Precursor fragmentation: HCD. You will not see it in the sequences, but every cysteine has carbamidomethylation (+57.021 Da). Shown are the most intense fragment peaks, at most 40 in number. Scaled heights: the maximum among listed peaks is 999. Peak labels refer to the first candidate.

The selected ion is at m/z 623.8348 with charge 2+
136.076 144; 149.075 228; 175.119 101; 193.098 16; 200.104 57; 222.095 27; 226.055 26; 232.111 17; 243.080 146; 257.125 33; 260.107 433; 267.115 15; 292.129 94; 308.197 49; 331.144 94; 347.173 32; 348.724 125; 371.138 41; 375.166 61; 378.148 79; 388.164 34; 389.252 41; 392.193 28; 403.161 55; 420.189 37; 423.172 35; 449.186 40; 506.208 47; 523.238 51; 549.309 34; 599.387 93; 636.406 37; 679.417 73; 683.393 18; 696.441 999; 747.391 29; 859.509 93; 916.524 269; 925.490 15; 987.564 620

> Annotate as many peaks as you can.
175.119 y1 +R; 389.252 y3 +TI; 599.387 y5 +PI; 696.441 y6 +P; 348.724 y6++; 859.509 y7 +Y; 916.524 y8 +G; 987.564 y9 +A; 260.107 b2 +MQ; 331.144 b3 +A; 388.164 b4 +G; 679.417 y6-NH3; 549.309 y10-H2O++; 243.080 b2-NH3; 371.138 b4-NH3; 232.111 a2; 200.104 QA internal; 257.125 QAG internal; 292.129 AGY internal; 308.197 PPI internal; 420.189 QAGY internal; 136.076 immonium Y

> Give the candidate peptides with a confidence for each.
  MQAGYPPITIR (confidence 99%)

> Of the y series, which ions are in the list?
y1, y3, y5, y6, y7, y8 and y9.

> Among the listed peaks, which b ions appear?
b2, b3 and b4.